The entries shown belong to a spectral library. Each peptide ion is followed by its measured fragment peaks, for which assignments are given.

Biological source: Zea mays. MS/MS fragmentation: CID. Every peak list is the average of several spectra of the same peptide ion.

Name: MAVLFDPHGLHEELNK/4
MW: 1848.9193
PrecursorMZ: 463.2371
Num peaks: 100
203.086 9 b2+
225.132 8
229.112 8
229.152 13
235.648 8
237.131 9
243.130 10 y4-H2O++
261.152 24 y2+
272.118 8
288.128 8
315.199 15
344.210 14
351.211 12
358.211 8
376.183 8 y6-H2O++
376.284 9
385.688 12
406.132 8
407.194 12
428.197 10
443.206 10
466.237 15
466.712 10
499.294 14
500.296 39
502.284 12
502.308 19
503.278 14 y4+
511.298 12
511.316 15
511.321 11
514.245 11
528.292 8
531.725 8
532.229 14
536.307 8
539.273 26
542.234 9
544.261 9
554.240 9
563.240 18
566.247 30
568.347 8
570.270 10
572.347 24
574.219 10
579.265 9
580.276 68
587.299 85 y10++
591.238 15
600.360 11
612.310 100
614.304 12 y5-H2O+
624.243 11
625.380 11
629.365 77
630.334 11
632.315 23 y5+
637.358 22
638.299 10
638.340 13
639.794 10
644.814 14 y11++
654.299 14
662.331 14
663.356 28
664.359 64
665.346 9 b12-H2O++
675.318 13
679.340 18
683.371 19
701.826 8
703.312 13
711.372 30
712.386 17
718.353 26 y12++
718.373 27
723.329 8
728.435 38
729.436 41
732.395 8
744.450 8
757.466 32
769.393 9 y6+
770.371 24
775.880 8
789.393 15
800.356 14
804.376 8
817.400 8
827.422 35
828.437 14
829.476 66
831.472 18
882.440 13 y7+
939.476 17 y8+
940.481 21
1045.517 10
1046.480 13
1076.548 10 y9+
Assignment confidence: secure, 99%

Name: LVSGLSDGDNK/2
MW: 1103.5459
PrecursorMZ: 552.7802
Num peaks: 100
233.084 3
275.122 6
284.144 5
290.147 3
316.193 3
368.167 3
375.106 12 SDGD internal
375.189 3
388.156 4
391.201 8
392.194 4
402.123 3 DGDN internal
402.291 3
406.180 3
411.155 3
418.219 6
420.203 4
426.155 3
433.198 13 y4+
439.206 4
455.190 3
479.229 3
484.177 4
487.296 3
488.195 3
489.301 4
493.249 3
501.238 4
501.725 3
509.199 4
509.323 3
517.222 3
543.779 3
544.256 6 prec-NH3++
545.178 3
546.214 3
548.222 15 y5+
561.264 3
574.223 5
590.211 4
591.218 6
591.247 4
617.241 3 y6-H2O+
619.981 5
623.250 3
632.245 9
635.254 29 y6+
637.258 6
643.239 7
645.257 3
652.358 3
661.242 5
666.244 6
667.235 6
672.358 3
673.326 3
673.360 4
678.282 3
693.288 3
697.977 4
698.375 5
699.323 4
702.349 4
718.390 5
726.387 3
732.337 4
735.247 5
745.382 7
746.276 3
748.339 15 y7+
753.277 4
764.303 7
771.329 3
776.271 3
776.410 4
779.271 3
786.313 5
793.292 16
795.372 3
796.311 5
805.357 24 y8+
813.336 4
824.303 3
827.353 3
865.390 17
874.359 8
889.406 3
892.391 100 y9+
894.404 7
900.336 3
901.346 4
902.369 4
940.339 5
941.459 3
944.395 3
956.356 3
973.448 3 y10-H2O+
974.481 6
991.456 9 y10+
992.442 5
Assignment confidence: secure, 99%